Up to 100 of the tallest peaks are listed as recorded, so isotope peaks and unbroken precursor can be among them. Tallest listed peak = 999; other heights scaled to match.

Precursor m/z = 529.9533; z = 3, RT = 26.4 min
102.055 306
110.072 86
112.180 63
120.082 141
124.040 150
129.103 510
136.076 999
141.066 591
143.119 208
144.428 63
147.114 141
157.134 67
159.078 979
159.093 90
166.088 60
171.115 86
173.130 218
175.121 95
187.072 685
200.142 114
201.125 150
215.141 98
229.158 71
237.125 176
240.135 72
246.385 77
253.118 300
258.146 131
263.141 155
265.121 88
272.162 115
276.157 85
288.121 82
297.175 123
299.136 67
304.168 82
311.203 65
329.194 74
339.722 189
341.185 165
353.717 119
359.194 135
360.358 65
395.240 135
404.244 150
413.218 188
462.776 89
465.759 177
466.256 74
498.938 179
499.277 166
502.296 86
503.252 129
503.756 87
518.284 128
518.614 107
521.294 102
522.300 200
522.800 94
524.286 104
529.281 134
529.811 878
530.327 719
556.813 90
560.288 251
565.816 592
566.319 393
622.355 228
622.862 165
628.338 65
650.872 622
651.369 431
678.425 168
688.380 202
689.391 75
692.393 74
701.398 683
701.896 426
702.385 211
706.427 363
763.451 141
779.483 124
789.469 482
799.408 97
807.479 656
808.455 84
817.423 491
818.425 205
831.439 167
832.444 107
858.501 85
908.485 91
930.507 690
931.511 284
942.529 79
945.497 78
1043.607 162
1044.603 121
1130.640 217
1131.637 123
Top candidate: GETGLSIIEKFHEK
ID confidence: near certain, 99%
Modified residues: none
Chemical formula: C71H114N18O23
Share of listed intensity explained: 53%
Cleavages seen: 12 of 13
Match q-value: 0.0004
Protein: Uncharacterized protein (SAMN02745219_03264, A0A1M6LX63)
Measured neutral mass: 1586.838 Da
Order taken from the database: G1-E2
Ions assigned: 102.055: imm E; 110.072: imm H; 120.082: imm F; 129.103: y1-H2O; 143.119: int. GL-CO; 147.114: y1; 159.078: a2; 171.115: int. GL; 173.130: int. LS-CO; 187.072: b2; 201.125: int. LS; 258.146: y2-H2O; 272.162: int. TGL; 276.157: y2; 288.121: b3; 359.194: int. TGLS; 413.218: y3; 465.759: y7++; 466.256: y7++ isotope; 522.300: y8++; 522.800: y8++ isotope; 524.286: parent-NH3+++; 556.813: y9-H2O++; 560.288: y4; 565.816: y9++; 566.319: y9++ isotope; 622.355: y10++; 622.862: y10++ isotope; 650.872: y11++; 651.369: y11++ isotope; 688.380: y5; 692.393: y12-H2O++; 701.398: y12++; 701.896: y12++ isotope; 799.408: y6-H2O; 817.423: y6; 818.425: y6 isotope; 930.507: y7; 931.511: y7 isotope; 1043.607: y8; 1044.603: y8 isotope; 1130.640: y9; 1131.637: y9 isotope

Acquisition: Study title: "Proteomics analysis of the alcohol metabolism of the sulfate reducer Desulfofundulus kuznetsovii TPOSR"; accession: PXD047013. Sample origin: Desulfofundulus sp. TPOSR. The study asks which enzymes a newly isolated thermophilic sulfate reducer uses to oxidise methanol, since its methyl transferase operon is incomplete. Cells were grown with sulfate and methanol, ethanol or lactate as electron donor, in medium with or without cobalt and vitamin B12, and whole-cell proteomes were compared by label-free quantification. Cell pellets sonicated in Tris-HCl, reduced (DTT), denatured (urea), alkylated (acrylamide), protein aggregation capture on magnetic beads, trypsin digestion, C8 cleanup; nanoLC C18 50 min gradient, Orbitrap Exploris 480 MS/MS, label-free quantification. Sample conditions: strain: TPOSR (DSM 110707); genome: GCF_011393055.1; material: cells; time: mid-exponential phase. The protease here was trypsin. The mass spectrometer used was Orbitrap Exploris 480, with HCD as the fragmentation method.